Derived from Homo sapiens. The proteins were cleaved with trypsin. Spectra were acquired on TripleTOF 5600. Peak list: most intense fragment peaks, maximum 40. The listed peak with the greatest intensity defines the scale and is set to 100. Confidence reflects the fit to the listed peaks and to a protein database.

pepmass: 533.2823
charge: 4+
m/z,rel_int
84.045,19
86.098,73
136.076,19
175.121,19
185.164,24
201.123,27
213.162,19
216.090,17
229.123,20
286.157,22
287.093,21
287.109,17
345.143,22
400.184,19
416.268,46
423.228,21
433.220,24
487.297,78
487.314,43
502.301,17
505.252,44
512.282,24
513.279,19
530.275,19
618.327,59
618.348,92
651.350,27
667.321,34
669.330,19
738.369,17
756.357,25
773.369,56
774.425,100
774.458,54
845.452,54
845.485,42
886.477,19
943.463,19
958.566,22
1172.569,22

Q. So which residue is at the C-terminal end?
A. Arginine, i.e. R.

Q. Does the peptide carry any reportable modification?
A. No, there is none to report.

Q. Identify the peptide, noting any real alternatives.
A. VIESTQDLGNDLAGVMALQR, very high

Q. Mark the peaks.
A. 175.12 y1; 416.27 y3; 487.30 y4; 618.35 y5; 774.43 y7; 845.45 y8; 958.57 y9; 213.16 b2; 530.28 b5; 773.37 b7; 943.46 b9; 185.16 a2; 345.14 int(TQD); 400.18 int(DLGN); 84.05 immonium E-H2O; 86.10 immonium L/I

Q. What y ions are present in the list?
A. y1, y3, y4, y5, y7, y8 and y9.

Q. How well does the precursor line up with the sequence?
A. The deviation from the calculated m/z of 533.2769 is +10.0 ppm.

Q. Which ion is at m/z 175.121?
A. Peak at m/z 175.121, assigned y1: the last residue (R), charge 1+.